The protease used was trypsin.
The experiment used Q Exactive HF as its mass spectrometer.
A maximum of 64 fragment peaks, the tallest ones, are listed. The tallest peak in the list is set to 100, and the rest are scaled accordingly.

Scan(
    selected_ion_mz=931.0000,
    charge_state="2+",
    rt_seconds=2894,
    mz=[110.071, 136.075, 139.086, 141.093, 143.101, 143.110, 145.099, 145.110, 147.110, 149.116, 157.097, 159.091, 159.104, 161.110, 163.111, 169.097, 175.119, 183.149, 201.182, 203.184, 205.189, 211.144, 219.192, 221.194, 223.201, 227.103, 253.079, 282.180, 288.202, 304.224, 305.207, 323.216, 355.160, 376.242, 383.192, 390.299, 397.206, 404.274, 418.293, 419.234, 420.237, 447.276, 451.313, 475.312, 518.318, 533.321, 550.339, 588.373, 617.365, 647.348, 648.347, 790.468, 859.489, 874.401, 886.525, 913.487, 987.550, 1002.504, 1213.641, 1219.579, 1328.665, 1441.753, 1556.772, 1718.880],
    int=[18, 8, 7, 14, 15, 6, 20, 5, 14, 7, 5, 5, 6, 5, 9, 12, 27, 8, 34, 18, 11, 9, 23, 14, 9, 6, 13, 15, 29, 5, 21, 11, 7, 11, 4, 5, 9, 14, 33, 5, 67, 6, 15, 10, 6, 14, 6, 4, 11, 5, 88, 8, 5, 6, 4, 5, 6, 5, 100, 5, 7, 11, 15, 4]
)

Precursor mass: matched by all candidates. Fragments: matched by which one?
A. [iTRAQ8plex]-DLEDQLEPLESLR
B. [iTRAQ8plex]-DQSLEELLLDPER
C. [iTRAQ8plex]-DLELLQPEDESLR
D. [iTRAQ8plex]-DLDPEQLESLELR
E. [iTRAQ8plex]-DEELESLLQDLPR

Choice D ([iTRAQ8plex]-DLDPEQLESLELR).

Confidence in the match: firm, 99%
Peaks accounted for: 175.119: y1 +R, 288.202: y2 +L, 617.365: y5 +SLE, 859.489: y7 +LE, 987.550: y8 +Q, 1213.641: y10 +PE, 1328.665: y11 +D, 1441.753: y12 +L, 420.237: b1 +[iTRAQ8plex]-D, 533.321: b2 +L, 648.347: b3 +D, 1002.504: b6 +PEQ, 1556.772: b11-NH3, 227.103: int. PE, 355.160: int. PEQ